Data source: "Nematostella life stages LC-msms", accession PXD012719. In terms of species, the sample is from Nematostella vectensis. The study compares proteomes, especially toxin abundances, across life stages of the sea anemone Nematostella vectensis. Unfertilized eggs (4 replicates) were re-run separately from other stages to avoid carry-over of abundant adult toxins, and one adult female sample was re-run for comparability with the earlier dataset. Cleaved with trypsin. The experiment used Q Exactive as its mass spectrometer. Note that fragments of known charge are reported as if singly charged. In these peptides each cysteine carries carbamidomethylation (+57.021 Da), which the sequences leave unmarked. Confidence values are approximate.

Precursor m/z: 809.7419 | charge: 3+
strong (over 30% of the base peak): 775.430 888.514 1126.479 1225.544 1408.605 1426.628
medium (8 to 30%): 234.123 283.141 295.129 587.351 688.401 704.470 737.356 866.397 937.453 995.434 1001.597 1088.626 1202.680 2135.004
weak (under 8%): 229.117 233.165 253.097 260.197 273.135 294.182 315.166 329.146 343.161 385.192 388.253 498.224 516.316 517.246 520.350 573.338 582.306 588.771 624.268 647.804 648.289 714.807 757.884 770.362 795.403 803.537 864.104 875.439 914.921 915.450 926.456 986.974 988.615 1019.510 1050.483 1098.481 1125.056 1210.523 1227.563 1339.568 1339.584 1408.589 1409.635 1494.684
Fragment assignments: y2 +LK (260.197), y3 +Q (388.253), y4 +Q (516.316), y5 +A (587.351), y5^2+ (294.182), y6 +T (688.401), y7 +S (775.430), y8 +L (888.514), y9 +L (1001.597), y10 +S (1088.626), y11 +N (1202.680), b4 (624.268), b5 +I (737.356), b6 +E (866.397), b7 +E (995.434), b7^2+ (498.224), b8 +M (1126.479), b9 +V (1225.544), b10 +N (1339.584), b11 +S (1426.628), b12^2+ +L (770.362), b11-H2O (1408.605), a2 (273.135), a8 (1098.481), int. NSL (315.166)
Top hit: NWWHIEEMVNSLLSTAQQLK [confident]
Modified residues: none | Precursor mass error: -0.6 ppm | Matched intensity: 74% | Precursor neutral mass: 2426.204 Da